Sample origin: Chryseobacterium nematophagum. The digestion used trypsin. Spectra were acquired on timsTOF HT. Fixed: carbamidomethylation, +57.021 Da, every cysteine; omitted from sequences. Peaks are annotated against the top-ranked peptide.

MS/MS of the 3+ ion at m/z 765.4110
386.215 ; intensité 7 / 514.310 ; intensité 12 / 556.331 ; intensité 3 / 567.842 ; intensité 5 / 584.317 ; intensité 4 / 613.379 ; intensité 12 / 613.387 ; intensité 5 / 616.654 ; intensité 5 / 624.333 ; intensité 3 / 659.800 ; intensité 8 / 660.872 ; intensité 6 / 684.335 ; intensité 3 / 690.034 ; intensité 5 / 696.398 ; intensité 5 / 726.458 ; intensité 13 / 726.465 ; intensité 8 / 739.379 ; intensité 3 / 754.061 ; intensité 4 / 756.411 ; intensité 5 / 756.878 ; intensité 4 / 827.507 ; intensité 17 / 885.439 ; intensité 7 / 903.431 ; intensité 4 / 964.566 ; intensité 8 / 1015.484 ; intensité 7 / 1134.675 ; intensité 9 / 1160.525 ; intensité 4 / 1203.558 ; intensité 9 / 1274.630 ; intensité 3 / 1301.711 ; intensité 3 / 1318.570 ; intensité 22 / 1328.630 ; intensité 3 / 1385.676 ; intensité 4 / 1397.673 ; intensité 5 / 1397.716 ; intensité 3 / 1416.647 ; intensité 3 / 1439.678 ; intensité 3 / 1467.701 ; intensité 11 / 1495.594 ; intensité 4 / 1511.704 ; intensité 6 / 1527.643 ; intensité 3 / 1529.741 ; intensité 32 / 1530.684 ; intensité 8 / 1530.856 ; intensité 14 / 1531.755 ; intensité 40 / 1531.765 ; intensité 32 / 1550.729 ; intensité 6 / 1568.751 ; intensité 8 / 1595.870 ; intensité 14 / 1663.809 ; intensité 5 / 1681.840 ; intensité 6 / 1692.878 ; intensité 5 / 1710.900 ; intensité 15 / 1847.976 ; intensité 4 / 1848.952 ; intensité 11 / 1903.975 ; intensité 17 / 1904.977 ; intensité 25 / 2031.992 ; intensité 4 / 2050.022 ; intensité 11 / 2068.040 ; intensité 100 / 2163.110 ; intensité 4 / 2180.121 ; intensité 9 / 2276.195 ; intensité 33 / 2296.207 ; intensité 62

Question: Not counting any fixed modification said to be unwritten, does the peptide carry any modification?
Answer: No, there is none to report.

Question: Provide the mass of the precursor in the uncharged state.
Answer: Taking the proton mass 1.00728 off the m/z and then multiplying by 3 gives 2293.211 Da.

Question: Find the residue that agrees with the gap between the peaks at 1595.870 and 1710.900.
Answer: The spacing comes out at 115.030. That corresponds to aspartate (D), residue mass 115.027.

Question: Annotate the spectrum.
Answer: {"386.215": "y4", "514.310": "y5", "613.379": "y6", "726.465": "y7", "827.507": "y8", "964.566": "y9", "1134.675": "y11", "567.842": "y11^2+", "660.872": "y13^2+", "696.398": "y14^2+", "1595.870": "y16", "1710.900": "y17", "1847.976": "y18", "1904.977": "y19", "2068.040": "y20", "584.317": "b5", "903.431": "b8", "1160.525": "b11", "1467.701": "b14", "1568.751": "b15", "1681.840": "b16", "1692.878": "y17-H2O", "2050.022": "y20-H2O", "2163.110": "y21-H2O", "885.439": "b8-H2O", "1550.729": "b15-H2O", "1663.809": "b16-H2O"}

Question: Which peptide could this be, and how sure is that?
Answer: LIYGHDGFAGELGHTIVKPGGR (firm)

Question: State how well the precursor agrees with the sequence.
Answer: Against the calculated m/z of 765.4062, the error is +6.3 ppm.

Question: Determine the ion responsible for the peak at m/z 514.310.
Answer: The peak at m/z 514.310 is y5: the last 5 residues (KPGGR), charge 1+.

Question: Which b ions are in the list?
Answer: b5, b8, b11, b14, b15 and b16.

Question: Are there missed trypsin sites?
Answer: Zero missed sites.